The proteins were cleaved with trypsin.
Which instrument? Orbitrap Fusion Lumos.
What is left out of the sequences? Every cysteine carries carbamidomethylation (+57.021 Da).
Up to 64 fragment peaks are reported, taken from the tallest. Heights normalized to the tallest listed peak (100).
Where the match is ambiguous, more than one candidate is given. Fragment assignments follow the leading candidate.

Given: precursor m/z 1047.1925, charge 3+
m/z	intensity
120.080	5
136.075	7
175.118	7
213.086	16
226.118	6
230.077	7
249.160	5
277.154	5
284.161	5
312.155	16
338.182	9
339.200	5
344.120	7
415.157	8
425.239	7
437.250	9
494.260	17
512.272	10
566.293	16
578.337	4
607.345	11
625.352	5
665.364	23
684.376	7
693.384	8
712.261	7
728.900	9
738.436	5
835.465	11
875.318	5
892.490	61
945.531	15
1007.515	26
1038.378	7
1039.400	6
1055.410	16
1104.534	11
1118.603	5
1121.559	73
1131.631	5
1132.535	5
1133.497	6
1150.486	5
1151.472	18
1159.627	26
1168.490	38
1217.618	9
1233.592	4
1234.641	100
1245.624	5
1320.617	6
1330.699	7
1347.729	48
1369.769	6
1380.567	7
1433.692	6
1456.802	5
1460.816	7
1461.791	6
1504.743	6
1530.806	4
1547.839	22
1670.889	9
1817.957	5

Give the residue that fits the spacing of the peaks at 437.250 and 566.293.
The spacing comes out at 129.043. That corresponds to glutamate (E), residue mass 129.043.

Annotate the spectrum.
| m/z | ion |
|---|---|
| 1234.641 | y11 |
| 1121.559 | y10 |
| 892.490 | y8 |
| 1347.729 | y12 |
| 1168.490 | b10 |
| 1007.515 | y9 |
| 665.364 | y5 |
| 1547.839 | y14 |
| 1151.472 | b10-NH3 |
| 312.155 | internal PDV |
| 1055.410 | b9 |
| 213.086 | internal PD |
| 566.293 | y4 |
| 1104.534 | y10-NH3 |
| 835.465 | y7 |
| 512.272 | internal PDVLS |
| 437.250 | y3 |
| 338.182 | y2 |
| 1217.618 | y11-NH3 |
| 415.157 | b4 |
| 175.118 | y1 |
| 1038.378 | b9-NH3 |
| 1460.816 | y13 |
| 230.077 | b2 |
| 344.120 | b3 |
| 1330.699 | y12-NH3 |
| 1380.567 | b12 |
| 712.261 | b7-NH3 |
| 425.239 | internal LPDV |
| 136.075 | imm(Y) |
| 1504.743 | y27-NH3++ |
| 277.154 | internal YL |
| 1150.486 | b10-H2O |
| 249.160 | internal YL-CO |
| 625.352 | internal PDVLSL |
| 875.318 | b8-NH3 |
| 1530.806 | y14-NH3 |

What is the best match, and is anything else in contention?
NDNAQGEYYLPDVLSLILNDGGIVEVYR
Reliability: near certain
Lower-ranked matches: none

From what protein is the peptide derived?
Bifunctional protein GlmU (glmU, Q99WA4), residues 189 to 216.

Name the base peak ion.
m/z 1234.641 is due to y11, that is, the last 11 residues (LNDGGIVEVYR), charge 1+.